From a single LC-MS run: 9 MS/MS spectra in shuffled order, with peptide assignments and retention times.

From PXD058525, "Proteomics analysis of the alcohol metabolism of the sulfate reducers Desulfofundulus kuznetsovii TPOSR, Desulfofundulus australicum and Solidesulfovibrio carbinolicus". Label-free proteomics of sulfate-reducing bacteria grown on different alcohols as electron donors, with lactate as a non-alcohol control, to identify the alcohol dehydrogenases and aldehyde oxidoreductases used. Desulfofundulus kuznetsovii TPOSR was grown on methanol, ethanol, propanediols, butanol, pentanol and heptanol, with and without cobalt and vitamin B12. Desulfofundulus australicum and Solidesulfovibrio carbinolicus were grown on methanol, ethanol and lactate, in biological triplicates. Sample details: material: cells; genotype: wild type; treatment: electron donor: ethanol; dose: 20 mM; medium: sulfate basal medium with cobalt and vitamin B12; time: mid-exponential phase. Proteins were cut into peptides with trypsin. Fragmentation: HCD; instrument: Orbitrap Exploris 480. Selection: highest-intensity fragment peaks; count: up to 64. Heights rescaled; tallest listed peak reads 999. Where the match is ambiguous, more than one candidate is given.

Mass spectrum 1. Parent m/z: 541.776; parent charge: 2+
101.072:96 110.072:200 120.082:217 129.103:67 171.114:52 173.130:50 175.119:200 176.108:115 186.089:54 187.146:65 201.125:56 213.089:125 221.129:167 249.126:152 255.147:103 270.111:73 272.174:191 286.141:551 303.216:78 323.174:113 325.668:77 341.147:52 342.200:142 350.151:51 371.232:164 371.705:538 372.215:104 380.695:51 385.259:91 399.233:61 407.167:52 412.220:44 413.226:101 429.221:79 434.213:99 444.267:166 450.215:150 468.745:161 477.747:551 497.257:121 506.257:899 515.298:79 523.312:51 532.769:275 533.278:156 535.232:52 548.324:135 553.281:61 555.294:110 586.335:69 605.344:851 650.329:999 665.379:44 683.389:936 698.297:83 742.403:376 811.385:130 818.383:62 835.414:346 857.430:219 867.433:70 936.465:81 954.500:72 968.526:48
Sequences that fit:
#1 AGPDHGYLPR (confident, 99%)
Fragment assignments: 101.072 = a(2), 110.072 = imm. H, 175.119 = y(1), 213.089 = internal-PD, 255.147 = y(2)-NH3, 270.111 = internal-GPD, 272.174 = y(2), 341.147 = b(4), 350.151 = internal-PDH, 371.705 = y(6)²⁺, 385.259 = y(3), 429.221 = y(7)²⁺, 468.745 = y(8)-H2O²⁺, 477.747 = y(8)²⁺, 497.257 = y(9)-H2O²⁺, 506.257 = y(9)²⁺, 532.769 = precursor-H2O²⁺, 535.232 = b(6), 548.324 = y(4), 605.344 = y(5), 698.297 = b(7), 742.403 = y(6), 811.385 = b(8), 857.430 = y(7), 936.465 = y(8)-H2O, 954.500 = y(8)
Probable co-eluting peptide: LGDLPAPDRK (2+), giving 171.114 = b(2), 286.141 = b(3), 303.216 = y(2), 515.298 = y(4), 586.335 = y(5), 683.389 = y(6), 968.526 = y(9)
RT (min): 12.2

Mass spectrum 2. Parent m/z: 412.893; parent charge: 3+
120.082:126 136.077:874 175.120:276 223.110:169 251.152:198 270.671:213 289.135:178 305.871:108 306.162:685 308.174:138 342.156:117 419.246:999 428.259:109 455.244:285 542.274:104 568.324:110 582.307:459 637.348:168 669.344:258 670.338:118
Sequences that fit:
#1 LHGFLSYLMR (confident, 99%)
Fragment assignments: 120.082 = imm. F, 136.077 = imm. Y, 175.120 = y(1), 251.152 = b(2), 289.135 = y(2)-NH3, 306.162 = y(2), 308.174 = b(3), 342.156 = internal-HGF, 419.246 = y(3), 455.244 = b(4), 568.324 = b(5), 582.307 = y(4), 637.348 = b(6)-H2O, 669.344 = y(5)
RT (min): 33.9

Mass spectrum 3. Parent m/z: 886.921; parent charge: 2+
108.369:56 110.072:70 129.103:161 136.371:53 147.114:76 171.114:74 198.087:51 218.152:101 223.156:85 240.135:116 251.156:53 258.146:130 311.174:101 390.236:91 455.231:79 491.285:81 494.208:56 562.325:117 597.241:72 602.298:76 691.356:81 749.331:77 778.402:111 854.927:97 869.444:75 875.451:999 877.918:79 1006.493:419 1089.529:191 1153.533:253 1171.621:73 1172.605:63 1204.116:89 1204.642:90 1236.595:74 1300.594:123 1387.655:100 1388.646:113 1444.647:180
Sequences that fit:
#1 LGSAGSFM[Oxidation]MPSEATTAAK (fairly confident, 95%)
Fragment assignments: 129.103 = y(1)-H2O, 147.114 = y(1), 171.114 = b(2), 218.152 = y(2), 240.135 = b(3)-H2O, 258.146 = b(3), 311.174 = b(4)-H2O, 390.236 = y(4), 455.231 = b(6)-H2O, 491.285 = y(5), 562.325 = y(6), 602.298 = b(7)-H2O, 691.356 = y(7), 749.331 = b(8)-H2O, 778.402 = y(8), 875.451 = y(9), 877.918 = precursor-H2O²⁺, 1006.493 = y(10), 1089.529 = y(11)-CH4SO, 1153.533 = y(11), 1236.595 = y(12)-CH4SO, 1300.594 = y(12), 1387.655 = y(13), 1444.647 = y(14)
RT (min): 24.2

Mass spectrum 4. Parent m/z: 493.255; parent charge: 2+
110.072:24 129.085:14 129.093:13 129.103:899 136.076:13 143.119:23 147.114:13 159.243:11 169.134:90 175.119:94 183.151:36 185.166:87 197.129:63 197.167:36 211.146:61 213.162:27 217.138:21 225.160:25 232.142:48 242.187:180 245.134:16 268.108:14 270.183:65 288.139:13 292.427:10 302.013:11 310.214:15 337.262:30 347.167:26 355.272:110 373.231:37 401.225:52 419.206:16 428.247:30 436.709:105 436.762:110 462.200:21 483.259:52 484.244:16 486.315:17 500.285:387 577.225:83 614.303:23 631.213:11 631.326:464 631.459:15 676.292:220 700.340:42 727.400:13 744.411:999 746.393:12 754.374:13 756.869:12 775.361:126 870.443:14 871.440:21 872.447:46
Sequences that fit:
#1 LPVVDDDGR (confident, 99%)
Fragment assignments: 175.119 = y(1), 183.151 = a(2), 211.146 = b(2), 232.142 = y(2), 310.214 = b(3), 347.167 = y(3), 436.709 = y(8)²⁺, 462.200 = y(4), 484.244 = precursor-H2O²⁺, 577.225 = y(5), 676.292 = y(6), 754.374 = b(7), 775.361 = y(7)
RT (min): 15.4

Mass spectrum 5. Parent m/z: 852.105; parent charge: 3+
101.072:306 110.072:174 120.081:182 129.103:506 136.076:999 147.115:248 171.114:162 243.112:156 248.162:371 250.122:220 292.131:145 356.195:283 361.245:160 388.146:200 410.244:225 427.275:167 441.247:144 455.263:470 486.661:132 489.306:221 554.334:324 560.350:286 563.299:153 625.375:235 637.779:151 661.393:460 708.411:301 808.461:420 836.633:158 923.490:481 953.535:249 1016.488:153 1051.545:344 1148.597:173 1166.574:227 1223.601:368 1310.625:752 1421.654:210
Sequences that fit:
#1 LGGQVVATLNYQSGDQDFTAQLTK (confident, 99%)
Fragment assignments: 101.072 = imm. Q, 120.081 = imm. F, 129.103 = y(1)-H2O, 136.076 = imm. Y, 147.115 = y(1), 171.114 = b(2), 243.112 = internal-GGQ, 248.162 = y(2), 292.131 = internal-YQ, 356.195 = b(4), 361.245 = y(3), 388.146 = internal-QSGD, 455.263 = b(5), 489.306 = y(4), 554.334 = b(6), 560.350 = y(5), 625.375 = b(7), 661.393 = y(6), 708.411 = b(8)-H2O, 808.461 = y(7), 923.490 = y(8), 1051.545 = y(9), 1166.574 = y(10), 1223.601 = y(11), 1310.625 = y(12), 1421.654 = y(13)-NH3
RT (min): 33.0

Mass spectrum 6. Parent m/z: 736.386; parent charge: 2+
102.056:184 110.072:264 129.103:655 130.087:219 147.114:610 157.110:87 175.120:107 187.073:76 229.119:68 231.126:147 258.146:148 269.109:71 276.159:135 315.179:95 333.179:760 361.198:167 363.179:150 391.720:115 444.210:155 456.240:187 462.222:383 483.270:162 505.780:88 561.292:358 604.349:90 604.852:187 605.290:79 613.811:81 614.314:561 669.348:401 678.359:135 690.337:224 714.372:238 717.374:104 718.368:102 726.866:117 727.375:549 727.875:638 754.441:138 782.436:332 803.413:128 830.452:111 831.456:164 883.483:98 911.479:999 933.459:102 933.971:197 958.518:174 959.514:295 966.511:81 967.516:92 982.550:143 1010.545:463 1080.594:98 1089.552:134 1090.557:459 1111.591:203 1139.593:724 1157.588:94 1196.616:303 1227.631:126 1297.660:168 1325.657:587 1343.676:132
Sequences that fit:
#1 RGTPAWLEVEGEK (confident, 99%)
Fragment assignments: 102.056 = imm. E, 129.103 = y(1)-H2O, 130.087 = y(1)-NH3, 147.114 = y(1), 187.073 = internal-EG, 229.119 = internal-EV, 258.146 = y(2)-H2O, 276.159 = y(2), 315.179 = b(3), 333.179 = y(3), 391.720 = b(7)²⁺, 444.210 = y(4)-H2O, 456.240 = b(8)²⁺, 462.222 = y(4), 483.270 = b(5), 505.780 = b(9)²⁺, 561.292 = y(5), 669.348 = b(6), 690.337 = y(6), 727.375 = precursor-H2O²⁺, 727.875 = precursor-NH3²⁺, 754.441 = a(7), 782.436 = b(7), 803.413 = y(7), 883.483 = a(8), 911.479 = b(8), 982.550 = a(9), 1010.545 = b(9), 1111.591 = a(10), 1139.593 = b(10), 1157.588 = y(10), 1196.616 = b(11), 1297.660 = y(12)-H2O, 1325.657 = b(12)
Probable co-eluting peptide: DKHMQLLNEWR (2+), giving 175.120 = y(1), 361.198 = y(2), 717.374 = y(5), 830.452 = y(6), 958.518 = y(7), 1089.552 = y(8)
RT (min): 23.3

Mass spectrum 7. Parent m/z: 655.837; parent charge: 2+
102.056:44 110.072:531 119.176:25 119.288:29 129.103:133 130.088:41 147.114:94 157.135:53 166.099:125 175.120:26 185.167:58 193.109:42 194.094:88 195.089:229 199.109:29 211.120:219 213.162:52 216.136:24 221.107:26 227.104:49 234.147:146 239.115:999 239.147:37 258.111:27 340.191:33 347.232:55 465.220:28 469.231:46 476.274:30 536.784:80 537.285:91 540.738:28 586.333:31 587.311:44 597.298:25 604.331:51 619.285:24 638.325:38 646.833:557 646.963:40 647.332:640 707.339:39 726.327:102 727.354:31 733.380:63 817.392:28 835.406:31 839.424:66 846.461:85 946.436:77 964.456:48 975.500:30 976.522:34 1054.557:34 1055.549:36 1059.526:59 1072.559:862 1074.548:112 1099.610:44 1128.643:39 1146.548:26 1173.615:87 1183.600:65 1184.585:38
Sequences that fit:
#1 HTPEIEQELSK (confident, 99%)
Fragment assignments: 102.056 = imm. E, 110.072 = imm. H, 129.103 = y(1)-H2O, 130.088 = y(1)-NH3, 147.114 = y(1), 199.109 = internal-TP, 211.120 = a(2), 216.136 = y(2)-H2O, 221.107 = b(2)-H2O, 227.104 = internal-PE, 234.147 = y(2), 239.115 = b(2), 258.111 = internal-EQ, 340.191 = internal-PEI, 347.232 = y(3), 465.220 = b(4), 469.231 = internal-PEIE, 476.274 = y(4), 536.784 = y(9)²⁺, 537.285 = y(9)²⁺ 13C, 586.333 = y(5)-H2O, 587.311 = y(10)²⁺, 604.331 = y(5), 646.833 = precursor-H2O²⁺, 647.332 = precursor-NH3²⁺, 707.339 = b(6), 733.380 = y(6), 817.392 = b(7)-H2O, 835.406 = b(7), 846.461 = y(7), 946.436 = b(8)-H2O, 964.456 = b(8), 975.500 = y(8), 1054.557 = y(9)-H2O, 1055.549 = y(9)-NH3, 1059.526 = b(9)-H2O, 1072.559 = y(9), 1146.548 = b(10)-H2O, 1173.615 = y(10)
RT (min): 14.9

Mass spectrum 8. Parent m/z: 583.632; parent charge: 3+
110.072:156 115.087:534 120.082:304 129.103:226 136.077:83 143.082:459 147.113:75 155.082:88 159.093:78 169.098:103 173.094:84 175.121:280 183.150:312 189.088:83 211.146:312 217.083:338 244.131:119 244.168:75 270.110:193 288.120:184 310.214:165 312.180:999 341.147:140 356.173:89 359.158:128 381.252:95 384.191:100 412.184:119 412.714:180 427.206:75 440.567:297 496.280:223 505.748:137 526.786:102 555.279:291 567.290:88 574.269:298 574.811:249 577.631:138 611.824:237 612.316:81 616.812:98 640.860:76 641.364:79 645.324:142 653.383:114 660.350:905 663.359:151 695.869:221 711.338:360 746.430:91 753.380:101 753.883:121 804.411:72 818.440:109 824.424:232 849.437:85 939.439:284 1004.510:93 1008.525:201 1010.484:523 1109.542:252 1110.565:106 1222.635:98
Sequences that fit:
#1 AATDAPLVADIHFDHR (confident, 99%)
Fragment assignments: 110.072 = imm. H, 115.087 = a(2), 120.082 = imm. F, 143.082 = b(2), 155.082 = internal-AT-H2O, 169.098 = internal-AP, 173.094 = internal-AT, 175.121 = y(1), 183.150 = internal-PL-CO, 189.088 = internal-TD-CO, 211.146 = internal-PL, 217.083 = internal-TD, 244.131 = b(3), 270.110 = internal-ATD-H2O, 288.120 = internal-ATD, 310.214 = internal-PLV, 312.180 = y(2), 341.147 = b(4)-H2O, 356.173 = y(5)²⁺, 359.158 = b(4), 381.252 = internal-APLV, 412.184 = b(5)-H2O, 412.714 = y(6)²⁺, 427.206 = y(3), 496.280 = internal-PLVAD, 505.748 = y(8)²⁺, 555.279 = y(9)²⁺, 574.269 = y(4), 577.631 = precursor-H2O³⁺, 611.824 = y(10)²⁺, 660.350 = y(11)²⁺, 695.869 = y(12)²⁺, 711.338 = y(5), 753.380 = y(13)²⁺, 753.883 = y(13)²⁺ 13C, 824.424 = y(6), 939.439 = y(7), 1010.484 = y(8), 1109.542 = y(9), 1222.635 = y(10)
RT (min): 25.0

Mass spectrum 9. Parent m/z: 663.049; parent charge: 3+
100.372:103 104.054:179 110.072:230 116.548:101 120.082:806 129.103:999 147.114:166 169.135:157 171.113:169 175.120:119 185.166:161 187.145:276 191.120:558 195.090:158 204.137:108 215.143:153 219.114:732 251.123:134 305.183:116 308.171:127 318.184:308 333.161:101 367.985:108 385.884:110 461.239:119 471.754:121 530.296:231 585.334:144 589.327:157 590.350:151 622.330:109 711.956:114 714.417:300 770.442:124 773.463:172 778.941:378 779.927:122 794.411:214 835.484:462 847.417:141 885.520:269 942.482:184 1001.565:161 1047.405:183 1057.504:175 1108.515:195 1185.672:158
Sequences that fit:
#1 AFVLEGGKLAEVALKANEK (confident, 99%)
Fragment assignments: 120.082 = imm. F, 129.103 = y(1)-H2O, 147.114 = y(1), 171.113 = internal-VA, 191.120 = a(2), 219.114 = b(2), 318.184 = b(3), 461.239 = y(4), 589.327 = y(5), 590.350 = y(17)³⁺, 714.417 = y(14)²⁺, 773.463 = y(7), 778.941 = y(15)²⁺, 835.484 = y(16)²⁺, 1001.565 = y(9), 1185.672 = y(11)
RT (min): 28.0